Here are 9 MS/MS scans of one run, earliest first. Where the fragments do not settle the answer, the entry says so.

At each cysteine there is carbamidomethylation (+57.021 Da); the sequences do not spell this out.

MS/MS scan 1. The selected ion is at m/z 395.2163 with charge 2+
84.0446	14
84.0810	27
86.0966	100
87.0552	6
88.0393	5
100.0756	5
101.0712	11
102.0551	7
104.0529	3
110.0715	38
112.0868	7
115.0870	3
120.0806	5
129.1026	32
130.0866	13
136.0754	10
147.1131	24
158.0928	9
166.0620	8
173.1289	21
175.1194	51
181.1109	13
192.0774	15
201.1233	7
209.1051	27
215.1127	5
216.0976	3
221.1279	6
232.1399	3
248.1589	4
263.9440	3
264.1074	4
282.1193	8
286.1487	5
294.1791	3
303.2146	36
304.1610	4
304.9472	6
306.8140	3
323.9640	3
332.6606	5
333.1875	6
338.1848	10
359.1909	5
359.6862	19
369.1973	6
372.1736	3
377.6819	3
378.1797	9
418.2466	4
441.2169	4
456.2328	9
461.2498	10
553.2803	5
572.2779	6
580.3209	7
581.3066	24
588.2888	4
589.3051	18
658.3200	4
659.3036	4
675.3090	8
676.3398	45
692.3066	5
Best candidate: ISQQTGR - very likely
Fragment matches: 84.0446 -> imm(Q-NH3), 86.0966 -> imm(L/I), 101.0712 -> imm(Q), 112.0868 -> imm(R-NH3), 158.0928 -> y1-NH3, 173.1289 -> a2, 175.1194 -> y1, 201.1233 -> b2, 215.1127 -> y2-NH3, 232.1399 -> y2, 286.1487 -> y5-H2O(2+), 333.1875 -> y3, 461.2498 -> y4, 572.2779 -> y5-NH3, 589.3051 -> y5, 658.3200 -> y6-H2O, 659.3036 -> y6-NH3, 676.3398 -> y6

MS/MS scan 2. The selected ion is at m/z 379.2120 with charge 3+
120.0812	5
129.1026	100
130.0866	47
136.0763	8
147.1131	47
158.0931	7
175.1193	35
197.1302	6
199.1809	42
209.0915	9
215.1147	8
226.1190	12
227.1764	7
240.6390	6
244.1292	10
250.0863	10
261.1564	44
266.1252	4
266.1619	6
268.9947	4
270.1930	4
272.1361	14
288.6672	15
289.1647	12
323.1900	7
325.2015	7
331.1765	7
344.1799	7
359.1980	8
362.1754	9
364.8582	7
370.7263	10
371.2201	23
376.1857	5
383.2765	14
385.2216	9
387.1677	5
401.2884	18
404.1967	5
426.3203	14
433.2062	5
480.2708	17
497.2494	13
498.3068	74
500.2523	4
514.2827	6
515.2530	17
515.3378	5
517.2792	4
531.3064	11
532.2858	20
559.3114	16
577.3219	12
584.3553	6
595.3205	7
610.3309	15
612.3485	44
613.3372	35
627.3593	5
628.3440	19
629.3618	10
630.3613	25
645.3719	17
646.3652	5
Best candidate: RPAPHPPAHR - toss-up
Fragment matches: 158.0931 -> y1-NH3, 175.1193 -> y1, 240.6390 -> y4(2+), 289.1647 -> y5(2+), 325.2015 -> b3, 480.2708 -> y4, 559.3114 -> b5, 577.3219 -> y5

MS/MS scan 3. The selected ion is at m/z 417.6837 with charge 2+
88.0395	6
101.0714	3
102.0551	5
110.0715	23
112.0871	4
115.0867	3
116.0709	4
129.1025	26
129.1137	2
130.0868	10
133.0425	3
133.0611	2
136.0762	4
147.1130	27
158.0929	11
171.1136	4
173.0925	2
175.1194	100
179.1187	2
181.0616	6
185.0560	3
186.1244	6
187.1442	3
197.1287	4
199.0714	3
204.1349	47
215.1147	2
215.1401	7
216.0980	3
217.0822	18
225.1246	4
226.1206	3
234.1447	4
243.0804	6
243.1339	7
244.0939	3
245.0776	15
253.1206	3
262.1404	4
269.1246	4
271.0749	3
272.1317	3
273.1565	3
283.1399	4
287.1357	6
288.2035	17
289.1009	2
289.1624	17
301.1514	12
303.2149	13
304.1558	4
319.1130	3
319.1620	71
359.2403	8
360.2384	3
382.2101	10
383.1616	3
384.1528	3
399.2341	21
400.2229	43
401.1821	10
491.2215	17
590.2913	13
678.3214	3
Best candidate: no confident match

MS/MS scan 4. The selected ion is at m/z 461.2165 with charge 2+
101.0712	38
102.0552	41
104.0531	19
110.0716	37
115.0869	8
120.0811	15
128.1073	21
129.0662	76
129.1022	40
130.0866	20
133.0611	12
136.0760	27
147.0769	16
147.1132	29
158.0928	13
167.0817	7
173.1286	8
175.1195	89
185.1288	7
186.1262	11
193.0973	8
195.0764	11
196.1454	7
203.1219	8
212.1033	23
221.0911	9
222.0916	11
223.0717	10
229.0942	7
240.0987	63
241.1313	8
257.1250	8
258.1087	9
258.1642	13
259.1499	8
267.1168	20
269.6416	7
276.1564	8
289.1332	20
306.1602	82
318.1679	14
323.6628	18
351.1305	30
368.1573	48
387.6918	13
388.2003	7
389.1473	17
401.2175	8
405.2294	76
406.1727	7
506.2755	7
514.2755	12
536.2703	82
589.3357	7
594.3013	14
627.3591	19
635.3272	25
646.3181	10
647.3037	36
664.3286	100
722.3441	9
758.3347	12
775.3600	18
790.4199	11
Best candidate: EQQMVMR - very likely
Fragment matches: 101.0712 -> imm(Q), 102.0552 -> a1, 104.0531 -> imm(M), 158.0928 -> y1-NH3, 175.1195 -> y1, 240.0987 -> b2-H2O, 257.1250 -> int QQ, 258.1087 -> b2, 289.1332 -> y2-NH3, 306.1602 -> y2, 368.1573 -> b3-H2O, 388.2003 -> y3-NH3, 405.2294 -> y3, 536.2703 -> y4, 647.3037 -> y5-NH3, 664.3286 -> y5, 775.3600 -> y6-NH3

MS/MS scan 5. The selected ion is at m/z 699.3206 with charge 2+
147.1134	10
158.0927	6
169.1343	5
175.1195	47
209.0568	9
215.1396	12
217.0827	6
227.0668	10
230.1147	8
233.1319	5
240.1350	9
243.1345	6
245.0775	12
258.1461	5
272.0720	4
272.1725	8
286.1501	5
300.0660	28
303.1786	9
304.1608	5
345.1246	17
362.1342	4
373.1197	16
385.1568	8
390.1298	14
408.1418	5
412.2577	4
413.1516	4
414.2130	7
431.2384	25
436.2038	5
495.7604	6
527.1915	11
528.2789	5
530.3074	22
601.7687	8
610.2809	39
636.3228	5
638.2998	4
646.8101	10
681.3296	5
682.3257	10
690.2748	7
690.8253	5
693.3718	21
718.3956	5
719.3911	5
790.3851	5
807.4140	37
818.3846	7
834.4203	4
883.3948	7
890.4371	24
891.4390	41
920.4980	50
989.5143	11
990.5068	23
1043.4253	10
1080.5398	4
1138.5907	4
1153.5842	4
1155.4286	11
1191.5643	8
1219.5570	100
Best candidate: no confident match

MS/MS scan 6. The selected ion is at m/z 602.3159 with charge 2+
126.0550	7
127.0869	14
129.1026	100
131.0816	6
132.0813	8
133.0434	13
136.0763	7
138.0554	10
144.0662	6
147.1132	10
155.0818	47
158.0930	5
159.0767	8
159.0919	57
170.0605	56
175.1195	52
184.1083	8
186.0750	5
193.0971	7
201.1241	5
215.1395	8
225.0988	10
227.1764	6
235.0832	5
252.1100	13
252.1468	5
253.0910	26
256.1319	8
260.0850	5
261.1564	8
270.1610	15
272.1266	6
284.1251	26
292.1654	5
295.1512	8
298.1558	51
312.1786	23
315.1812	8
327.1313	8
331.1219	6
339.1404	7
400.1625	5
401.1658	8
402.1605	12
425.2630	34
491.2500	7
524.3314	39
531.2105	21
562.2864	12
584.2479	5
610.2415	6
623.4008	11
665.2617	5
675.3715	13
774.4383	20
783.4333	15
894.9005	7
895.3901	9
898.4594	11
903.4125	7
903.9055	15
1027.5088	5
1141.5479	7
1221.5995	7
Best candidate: not identified
Part of the spectrum fits: WKPGEPNDSHNNEDCVVIHR (4+, m/z 601.53): 175.1195 -> y1, 312.1786 -> y2, 315.1812 -> b2, 425.2630 -> y3, 524.3314 -> y4, 623.4008 -> y5, 783.4333 -> y6, 898.4594 -> y7, 1141.5479 -> y9

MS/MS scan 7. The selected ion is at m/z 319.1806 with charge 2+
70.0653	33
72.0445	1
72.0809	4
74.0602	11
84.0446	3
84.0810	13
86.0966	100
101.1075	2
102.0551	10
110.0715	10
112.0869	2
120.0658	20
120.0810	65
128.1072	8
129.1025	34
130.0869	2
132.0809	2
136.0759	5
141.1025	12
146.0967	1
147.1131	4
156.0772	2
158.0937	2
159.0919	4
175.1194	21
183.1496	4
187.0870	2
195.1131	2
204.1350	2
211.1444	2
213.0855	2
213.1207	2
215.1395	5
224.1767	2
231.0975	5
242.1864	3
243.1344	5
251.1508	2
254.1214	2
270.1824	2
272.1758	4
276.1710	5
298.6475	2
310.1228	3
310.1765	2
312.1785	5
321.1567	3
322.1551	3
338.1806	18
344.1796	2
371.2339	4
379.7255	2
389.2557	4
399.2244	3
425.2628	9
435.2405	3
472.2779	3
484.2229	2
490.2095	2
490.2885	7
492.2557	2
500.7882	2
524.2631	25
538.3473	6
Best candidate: no peptide assigned

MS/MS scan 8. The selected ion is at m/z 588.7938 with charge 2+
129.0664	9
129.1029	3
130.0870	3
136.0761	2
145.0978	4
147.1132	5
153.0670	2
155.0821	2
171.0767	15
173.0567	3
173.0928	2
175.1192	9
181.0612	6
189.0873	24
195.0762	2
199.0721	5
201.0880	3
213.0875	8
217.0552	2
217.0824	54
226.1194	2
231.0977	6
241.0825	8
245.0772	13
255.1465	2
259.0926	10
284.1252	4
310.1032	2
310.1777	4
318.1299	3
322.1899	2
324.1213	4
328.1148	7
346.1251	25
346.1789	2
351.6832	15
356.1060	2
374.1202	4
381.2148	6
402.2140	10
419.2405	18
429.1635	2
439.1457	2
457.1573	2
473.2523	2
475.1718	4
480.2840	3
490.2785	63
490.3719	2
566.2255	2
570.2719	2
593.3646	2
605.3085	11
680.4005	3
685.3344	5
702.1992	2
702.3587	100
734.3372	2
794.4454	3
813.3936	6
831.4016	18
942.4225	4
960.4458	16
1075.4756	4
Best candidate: no reliable match
Part of the spectrum fits: TDEEPDAPFR (2+, m/z 588.76): 175.1192 -> y1, 217.0824 -> b2, 322.1899 -> y2, 346.1251 -> b3, 419.2405 -> y3, 490.2785 -> y4, 605.3085 -> y5, 702.3587 -> y6, 831.4016 -> y7, 960.4458 -> y8, 1075.4756 -> y9

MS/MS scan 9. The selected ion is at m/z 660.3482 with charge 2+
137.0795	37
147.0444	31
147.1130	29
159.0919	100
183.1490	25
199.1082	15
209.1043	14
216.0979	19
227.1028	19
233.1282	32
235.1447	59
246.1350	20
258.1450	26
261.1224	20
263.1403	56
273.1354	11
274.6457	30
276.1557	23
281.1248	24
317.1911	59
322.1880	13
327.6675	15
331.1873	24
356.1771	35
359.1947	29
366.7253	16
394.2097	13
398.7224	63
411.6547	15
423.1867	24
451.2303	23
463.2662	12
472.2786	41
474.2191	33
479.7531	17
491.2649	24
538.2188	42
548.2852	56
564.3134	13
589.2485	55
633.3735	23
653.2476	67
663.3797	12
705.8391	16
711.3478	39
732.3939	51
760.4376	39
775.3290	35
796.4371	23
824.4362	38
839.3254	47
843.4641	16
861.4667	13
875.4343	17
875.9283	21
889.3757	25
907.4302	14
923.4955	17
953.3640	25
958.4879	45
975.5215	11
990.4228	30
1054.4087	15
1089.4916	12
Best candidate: VYVPEPYPVEK - very likely
Fragment matches: 147.1130 -> y1, 235.1447 -> a2, 258.1450 -> y2-H2O, 263.1403 -> b2, 276.1557 -> y2, 472.2786 -> y4, 479.7531 -> y8(2+), 732.3939 -> y6, 958.4879 -> y8
Likely interfering peptide: YPIEHGIITNWDDM[Oxidation]EK (3+, m/z 659.64): 261.1224 -> b2, 538.2188 -> y4, 653.2476 -> y5, 839.3254 -> y6, 923.4955 -> b8, 953.3640 -> y7

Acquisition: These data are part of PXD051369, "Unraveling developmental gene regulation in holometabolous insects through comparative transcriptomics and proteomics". Sample source (organism): Bombyx mori. Sample conditions: material: whole animal; time: pupa, day 3 post-pupation; stage: pupa. The digest was prepared with trypsin. MS2 spectra: HCD, acquired on Orbitrap Exploris 480.